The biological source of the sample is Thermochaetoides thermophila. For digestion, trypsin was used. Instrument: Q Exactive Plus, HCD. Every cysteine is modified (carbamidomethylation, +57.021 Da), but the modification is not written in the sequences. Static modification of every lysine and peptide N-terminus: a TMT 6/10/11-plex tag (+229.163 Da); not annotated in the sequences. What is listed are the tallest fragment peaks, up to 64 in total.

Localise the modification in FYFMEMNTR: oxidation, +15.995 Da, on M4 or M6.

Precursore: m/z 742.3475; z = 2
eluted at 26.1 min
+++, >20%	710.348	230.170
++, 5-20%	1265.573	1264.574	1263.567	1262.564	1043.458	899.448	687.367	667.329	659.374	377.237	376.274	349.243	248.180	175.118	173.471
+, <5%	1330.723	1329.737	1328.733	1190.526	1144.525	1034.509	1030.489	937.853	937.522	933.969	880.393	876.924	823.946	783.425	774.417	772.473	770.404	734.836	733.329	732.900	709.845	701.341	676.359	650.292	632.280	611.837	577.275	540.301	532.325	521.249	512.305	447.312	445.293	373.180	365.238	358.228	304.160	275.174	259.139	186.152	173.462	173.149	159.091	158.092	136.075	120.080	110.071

FYFM(ox)EMNTR, modified at M4. For y4 at 521.249 and y5 at 650.292, M4 gives a match and placement on M6 gives none.

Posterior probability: 0.99
Assignments: 710.35 prec-CH4SO++; 230.17 cleaved tag; 175.12 y1; 659.37 a3; 377.24 b1; 1043.46 y8-CH4SO; 899.45 b5-CH4SO; 349.24 a1; 687.37 b3; 120.08 imm F; 540.30 b2; 521.25 y4; 1190.53 b7-H2O; 136.08 imm Y; 512.31 a2; 880.39 y7-CH4SO; 259.14 y2-NH3; 770.40 b4-CH4SO; 733.33 y6-CH4SO; 1030.49 b6-CH4SO; 373.18 y3-NH3; 632.28 y5-H2O; 1144.53 b7-CH4SO; 158.09 y1-NH3; 650.29 y5